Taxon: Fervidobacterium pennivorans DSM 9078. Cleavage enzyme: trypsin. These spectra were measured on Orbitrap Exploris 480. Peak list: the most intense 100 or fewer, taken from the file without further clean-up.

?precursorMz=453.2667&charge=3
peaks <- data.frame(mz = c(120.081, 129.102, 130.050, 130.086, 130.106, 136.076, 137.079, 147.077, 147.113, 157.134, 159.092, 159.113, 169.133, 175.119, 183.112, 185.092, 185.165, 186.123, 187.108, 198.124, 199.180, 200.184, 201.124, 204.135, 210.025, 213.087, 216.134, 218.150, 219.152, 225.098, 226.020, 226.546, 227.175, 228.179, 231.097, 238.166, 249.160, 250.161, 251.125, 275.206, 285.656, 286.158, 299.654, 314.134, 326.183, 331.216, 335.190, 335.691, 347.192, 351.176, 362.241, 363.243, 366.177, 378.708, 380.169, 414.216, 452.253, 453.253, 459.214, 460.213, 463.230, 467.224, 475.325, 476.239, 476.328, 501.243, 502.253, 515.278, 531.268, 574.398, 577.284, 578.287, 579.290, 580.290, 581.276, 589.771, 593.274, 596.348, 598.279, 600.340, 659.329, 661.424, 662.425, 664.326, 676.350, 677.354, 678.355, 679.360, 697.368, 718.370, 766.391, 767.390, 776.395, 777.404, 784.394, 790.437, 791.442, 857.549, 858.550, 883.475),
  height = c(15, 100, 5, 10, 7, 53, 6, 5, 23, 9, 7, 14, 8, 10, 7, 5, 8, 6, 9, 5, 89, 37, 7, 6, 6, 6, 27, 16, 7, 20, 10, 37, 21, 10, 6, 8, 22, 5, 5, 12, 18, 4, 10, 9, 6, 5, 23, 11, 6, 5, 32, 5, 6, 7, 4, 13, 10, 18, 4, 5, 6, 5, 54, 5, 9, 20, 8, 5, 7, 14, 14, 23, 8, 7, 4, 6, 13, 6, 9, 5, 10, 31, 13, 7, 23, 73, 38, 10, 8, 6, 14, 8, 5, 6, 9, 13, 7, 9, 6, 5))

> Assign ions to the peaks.
147.113: y1 | 275.206: y2 | 362.241: y3 | 475.325: y4 | 238.166: y4(2+) | 574.398: y5 | 661.424: y6 | 331.216: y6(2+) | 857.549: y8 | 414.216: b3 | 501.243: b4 | 251.125: b4(2+) | 299.654: b5(2+) | 697.368: b6 | 784.394: b7 | 883.475: b8 | 129.102: y1-18 | 130.086: y1-17 | 766.391: b7-18 | 249.160: a2 | 136.076: Y immonium | 130.106: y1-18 13C | 137.079: Y immonium 13C | 250.161: a2 13C | 363.243: y3 13C | 476.328: y4 13C | 662.425: y6 13C | 767.390: b7-18 13C | 858.550: y8 13C

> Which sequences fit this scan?
- YIHSPVSVISKK - 99%
Likely co-fragmented peptide: LIVTEEAK (2+, m/z 451.76): 218.150: y2 | 227.175: b2 | 347.192: y3 | 476.239: y4 | 577.284: y5 | 676.350: y6